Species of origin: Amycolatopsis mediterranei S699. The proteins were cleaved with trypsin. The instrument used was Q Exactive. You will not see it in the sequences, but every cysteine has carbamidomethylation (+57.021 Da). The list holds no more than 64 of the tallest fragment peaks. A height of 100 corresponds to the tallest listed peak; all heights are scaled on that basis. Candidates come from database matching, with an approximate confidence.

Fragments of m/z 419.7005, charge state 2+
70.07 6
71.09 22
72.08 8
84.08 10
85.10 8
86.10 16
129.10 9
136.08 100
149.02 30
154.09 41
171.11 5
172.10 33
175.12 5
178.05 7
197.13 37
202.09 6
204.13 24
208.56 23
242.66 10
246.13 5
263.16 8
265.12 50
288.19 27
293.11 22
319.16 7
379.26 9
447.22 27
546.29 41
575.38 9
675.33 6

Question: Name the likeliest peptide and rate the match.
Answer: {"YEVGADGK": "very high"}

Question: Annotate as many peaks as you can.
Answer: immonium Y = 136.08, a2 = 265.12, y6 = 546.29, y5 = 447.22, y2 = 204.13, b2 = 293.11, immonium K-NH3 = 84.08, y1-H2O = 129.10, immonium V = 72.08, y3 = 319.16, y7 = 675.33

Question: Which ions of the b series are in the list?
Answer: b2.

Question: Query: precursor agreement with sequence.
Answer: Calculation gives m/z 419.7007, hence an error of -0.5 ppm.

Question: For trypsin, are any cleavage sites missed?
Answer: None present.

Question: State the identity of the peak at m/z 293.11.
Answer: The peak at m/z 293.11 comes from b2, that is, the first 2 residues (YE), charge 1+.